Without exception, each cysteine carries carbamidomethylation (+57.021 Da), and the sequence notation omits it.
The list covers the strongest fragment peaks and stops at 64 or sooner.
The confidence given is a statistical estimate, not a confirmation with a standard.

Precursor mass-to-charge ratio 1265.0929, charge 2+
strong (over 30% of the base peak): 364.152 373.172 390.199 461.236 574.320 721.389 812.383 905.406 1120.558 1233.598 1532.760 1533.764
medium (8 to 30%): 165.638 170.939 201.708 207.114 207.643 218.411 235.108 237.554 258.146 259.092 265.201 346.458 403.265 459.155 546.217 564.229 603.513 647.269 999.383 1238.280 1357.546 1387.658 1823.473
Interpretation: SFEEAM(ox)TGKPVTDGENVFIANEK
Match confidence: fairly confident
Could also be: n/a
Modifications: oxidation on M6
Chemical formula: C109H169N27O40S
Monoisotopic mass: 2528.1741 Da
Matched intensity: 62%
Bonds covered: 9 of 22
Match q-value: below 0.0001
Protein match: Pyrrolo-quinoline quinone (Fjoh_1817, A5FIX4)
Position in protein: 215-237
Species: Flavobacterium johnsoniae
Neutral mass: 2528.171 Da
Peak annotations: 207.114 = a2, 235.108 = b2, 258.146 = y2-H2O, 259.092 = int EE, 364.152 = b3, 373.172 = y3-NH3, 390.199 = y3, 461.236 = y4, 546.217 = b5-H2O, 564.229 = b5, 574.320 = y5, 647.269 = b6-CH4SO, 721.389 = y6, 1120.558 = y10, 1532.760 = y14, 1533.764 = y14 isotope

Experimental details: Sample source (organism): Flavobacterium johnsoniae UW101. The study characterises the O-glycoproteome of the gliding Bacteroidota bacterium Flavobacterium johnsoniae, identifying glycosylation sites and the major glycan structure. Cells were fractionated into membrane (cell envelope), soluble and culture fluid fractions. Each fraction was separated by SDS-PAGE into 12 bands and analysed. Sample details: strain: UW101; extract: SDS-PAGE gel bands, trypsin digest. Digestion enzyme: trypsin. Acquisition instrument: Orbitrap Fusion Lumos.